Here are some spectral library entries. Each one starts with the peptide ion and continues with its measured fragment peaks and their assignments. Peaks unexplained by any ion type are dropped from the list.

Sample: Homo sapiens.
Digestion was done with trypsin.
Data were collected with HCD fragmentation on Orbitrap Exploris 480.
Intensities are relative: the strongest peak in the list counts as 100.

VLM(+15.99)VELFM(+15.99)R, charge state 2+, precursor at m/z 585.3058
120.081	32 <Imm-F>
185.165	99 <a2>
213.160	68 <b2>
360.195	85 <b3>
582.309	38 <y4>
647.352	37 <y5-CH4SO>
711.349	100 <y5>
746.418	48 <y6-CH4SO>
810.419	92 <y6>
893.455	80 <y7-CH4SO>
957.452	85 <y7>
P(correct): 99%